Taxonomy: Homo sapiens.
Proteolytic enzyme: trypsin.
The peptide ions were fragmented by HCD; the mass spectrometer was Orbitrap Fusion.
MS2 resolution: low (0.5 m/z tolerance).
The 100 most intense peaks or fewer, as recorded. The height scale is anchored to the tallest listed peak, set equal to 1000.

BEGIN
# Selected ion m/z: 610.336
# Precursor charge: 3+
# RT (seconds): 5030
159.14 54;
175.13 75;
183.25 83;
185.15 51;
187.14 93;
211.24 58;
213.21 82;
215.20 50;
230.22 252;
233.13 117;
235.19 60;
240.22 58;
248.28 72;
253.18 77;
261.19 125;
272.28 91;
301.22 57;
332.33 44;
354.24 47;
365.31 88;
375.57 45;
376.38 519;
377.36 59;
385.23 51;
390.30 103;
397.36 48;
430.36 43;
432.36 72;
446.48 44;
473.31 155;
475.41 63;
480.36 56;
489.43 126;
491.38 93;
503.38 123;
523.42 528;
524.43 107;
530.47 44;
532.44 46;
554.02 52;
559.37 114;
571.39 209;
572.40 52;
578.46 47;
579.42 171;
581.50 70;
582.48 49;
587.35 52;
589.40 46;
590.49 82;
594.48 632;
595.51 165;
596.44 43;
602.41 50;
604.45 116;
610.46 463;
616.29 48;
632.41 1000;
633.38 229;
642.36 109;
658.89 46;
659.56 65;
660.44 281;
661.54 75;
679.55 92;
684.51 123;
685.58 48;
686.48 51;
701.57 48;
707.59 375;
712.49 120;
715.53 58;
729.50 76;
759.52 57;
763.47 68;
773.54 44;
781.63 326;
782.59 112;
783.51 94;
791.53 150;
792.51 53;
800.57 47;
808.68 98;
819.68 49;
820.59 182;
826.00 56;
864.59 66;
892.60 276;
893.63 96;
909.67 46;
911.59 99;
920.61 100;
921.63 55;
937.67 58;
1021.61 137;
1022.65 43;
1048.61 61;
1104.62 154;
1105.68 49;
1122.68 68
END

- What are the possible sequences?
  (tmt)-MAAEPYETIAFK(tmt), confident, 99%

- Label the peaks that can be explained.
  m/z 376.38: y_1
m/z 523.42: y_2
m/z 594.48: y_3
m/z 707.59: y_4
m/z 808.68: y_5
m/z 937.67: y_6
m/z 432.36: b_2
m/z 503.38: b_3
m/z 632.41: b_4
m/z 729.50: b_5
m/z 365.31: b_5²⁺
m/z 892.60: b_6
m/z 1021.61: b_7
m/z 1122.68: b_8
m/z 920.61: y_6-NH3
m/z 590.49: y_8-H2O²⁺
m/z 1104.62: b_8-H2O
m/z 475.41: a_3
m/z 377.36: y_1 isotope
m/z 524.43: y_2 isotope
m/z 595.51: y_3 isotope
m/z 633.38: b_4 isotope
m/z 893.63: b_6 isotope
m/z 921.63: y_6-NH3 isotope
m/z 1022.65: b_7 isotope
m/z 1105.68: b_8-H2O isotope

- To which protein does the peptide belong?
  Splicing factor 3A subunit 2 (SF3A2, Q15428), residues 171 to 182.

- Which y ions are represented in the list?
  y1, y2, y3, y4, y5 and y6.